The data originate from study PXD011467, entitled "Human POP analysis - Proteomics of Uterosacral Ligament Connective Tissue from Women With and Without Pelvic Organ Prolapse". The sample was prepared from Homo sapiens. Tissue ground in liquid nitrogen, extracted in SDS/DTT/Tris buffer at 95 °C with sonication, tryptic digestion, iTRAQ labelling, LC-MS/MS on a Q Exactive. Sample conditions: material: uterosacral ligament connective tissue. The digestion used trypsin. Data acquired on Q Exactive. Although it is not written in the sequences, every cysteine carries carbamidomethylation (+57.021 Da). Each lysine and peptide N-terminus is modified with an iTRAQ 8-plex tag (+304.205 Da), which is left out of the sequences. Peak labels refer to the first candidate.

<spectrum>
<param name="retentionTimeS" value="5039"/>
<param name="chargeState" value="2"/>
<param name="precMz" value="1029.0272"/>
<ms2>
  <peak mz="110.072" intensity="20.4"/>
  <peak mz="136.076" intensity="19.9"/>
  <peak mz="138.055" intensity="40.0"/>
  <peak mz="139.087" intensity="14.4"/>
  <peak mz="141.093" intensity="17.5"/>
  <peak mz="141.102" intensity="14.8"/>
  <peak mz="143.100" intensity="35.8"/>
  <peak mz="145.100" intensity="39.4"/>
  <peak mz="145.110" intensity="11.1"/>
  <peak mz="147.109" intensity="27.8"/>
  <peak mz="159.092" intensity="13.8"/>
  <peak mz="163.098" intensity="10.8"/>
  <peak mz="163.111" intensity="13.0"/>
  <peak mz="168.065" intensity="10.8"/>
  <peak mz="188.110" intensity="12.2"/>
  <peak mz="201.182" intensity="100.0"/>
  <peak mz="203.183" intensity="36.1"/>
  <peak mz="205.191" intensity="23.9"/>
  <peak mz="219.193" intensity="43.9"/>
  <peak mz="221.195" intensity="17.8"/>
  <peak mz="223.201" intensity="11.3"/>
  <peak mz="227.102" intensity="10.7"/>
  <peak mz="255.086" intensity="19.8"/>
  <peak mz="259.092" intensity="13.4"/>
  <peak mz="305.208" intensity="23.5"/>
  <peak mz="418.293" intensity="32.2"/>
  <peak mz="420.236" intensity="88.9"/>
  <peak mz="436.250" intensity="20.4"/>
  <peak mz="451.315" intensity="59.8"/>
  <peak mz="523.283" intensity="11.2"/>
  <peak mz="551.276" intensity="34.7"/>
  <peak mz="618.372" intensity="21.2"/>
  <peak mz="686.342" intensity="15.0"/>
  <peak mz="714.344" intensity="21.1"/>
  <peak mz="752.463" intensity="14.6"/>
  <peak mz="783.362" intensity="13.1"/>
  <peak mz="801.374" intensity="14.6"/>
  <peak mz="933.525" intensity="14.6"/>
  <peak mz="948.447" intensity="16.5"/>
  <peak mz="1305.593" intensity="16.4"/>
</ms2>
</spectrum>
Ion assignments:
y1 +K 451.32
y4 +MGL 752.46
b1 +D 420.24
b2 +M 551.28
b3 +Y 714.34
b4 +S 801.37
b5 +F 948.45
b8 +LED 1305.59
b4-H2O 783.36
a2 523.28
a3 686.34
immonium Y 136.08
Match: DMYSFLEDMGLK
Match confidence: 0.99
Modified residues: only the fixed ones
Formula: C78[13C]14H145N19[15N]2O27S2
Calculated mass: 2056.0471 Da
Matched intensity: 33%
Backbone bonds with an ion: 7 of 11
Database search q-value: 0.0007
From protein: Alpha-2-macroglobulin (A2M, P01023)
Taxon: Homo sapiens
Precursor neutral mass: 2056.040 Da
Residues whose order the peaks leave open: L6-D8, M9-L11